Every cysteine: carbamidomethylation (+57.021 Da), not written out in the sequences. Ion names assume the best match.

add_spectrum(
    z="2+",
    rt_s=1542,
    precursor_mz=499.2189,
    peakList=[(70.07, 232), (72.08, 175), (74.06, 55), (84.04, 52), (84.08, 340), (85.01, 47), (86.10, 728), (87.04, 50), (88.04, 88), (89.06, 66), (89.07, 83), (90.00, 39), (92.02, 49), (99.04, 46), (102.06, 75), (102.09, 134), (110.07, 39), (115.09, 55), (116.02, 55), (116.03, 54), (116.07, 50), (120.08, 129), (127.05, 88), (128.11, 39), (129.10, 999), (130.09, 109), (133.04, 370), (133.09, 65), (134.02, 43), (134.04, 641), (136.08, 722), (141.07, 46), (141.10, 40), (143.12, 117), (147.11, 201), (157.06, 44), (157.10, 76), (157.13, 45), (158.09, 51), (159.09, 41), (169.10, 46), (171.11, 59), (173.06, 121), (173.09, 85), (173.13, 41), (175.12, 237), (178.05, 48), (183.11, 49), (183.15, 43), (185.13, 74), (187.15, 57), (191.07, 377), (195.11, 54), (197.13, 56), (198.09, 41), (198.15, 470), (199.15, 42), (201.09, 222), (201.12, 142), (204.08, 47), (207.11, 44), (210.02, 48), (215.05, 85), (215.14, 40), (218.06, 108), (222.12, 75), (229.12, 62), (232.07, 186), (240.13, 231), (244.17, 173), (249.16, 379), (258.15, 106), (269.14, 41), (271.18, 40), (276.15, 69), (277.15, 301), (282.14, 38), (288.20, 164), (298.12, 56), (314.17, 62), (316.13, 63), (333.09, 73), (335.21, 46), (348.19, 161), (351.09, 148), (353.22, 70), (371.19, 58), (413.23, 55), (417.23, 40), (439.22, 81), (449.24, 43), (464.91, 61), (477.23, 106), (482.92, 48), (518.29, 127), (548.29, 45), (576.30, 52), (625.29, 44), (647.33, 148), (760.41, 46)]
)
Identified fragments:
- y1, 134.04
- y2, 191.07
- b2, 277.15
- b3, 348.19
- b4, 477.23
- b5, 576.30
- b6, 647.33
- y1-H2O, 116.03
- y2-H2O, 173.06
- y3-H2O, 333.09
- a2, 249.16
- a4, 449.24
- int LAE, 314.17
- int AEVA, 371.19
- imm(V), 72.08
- imm(E-H2O), 84.04
- imm(L/I), 86.10
- imm(D), 88.04
- imm(E), 102.06
- imm(C(cam)), 133.04
- imm(Y), 136.08
Leading candidate: YLAEVACGD
Certainty: 99%
Mods: only the fixed ones | Elemental formula: C42H64N10O16S | Theoretical neutral mass: 996.4222 Da | Mass error: +1.0 ppm | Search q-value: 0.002 | Peptide ends: one end was not made by the enzyme | Residues whose order the peaks leave open: Y1-L2

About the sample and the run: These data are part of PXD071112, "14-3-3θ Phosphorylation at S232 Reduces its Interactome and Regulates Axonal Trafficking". In terms of species, the sample is from Mus musculus. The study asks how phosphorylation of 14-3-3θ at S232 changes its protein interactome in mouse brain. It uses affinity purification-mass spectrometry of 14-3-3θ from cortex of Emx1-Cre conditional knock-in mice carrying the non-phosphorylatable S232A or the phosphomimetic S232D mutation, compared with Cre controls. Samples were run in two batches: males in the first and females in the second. Sample details: material: cerebral cortex; genotype: 14-3-3θ S232A knock-in; sex: male; time: 3 months of age; extract: anti-14-3-3θ immunoprecipitation. Protease: trypsin. Mass spectrometer: LTQ Orbitrap Velos. Fragmentation method: HCD.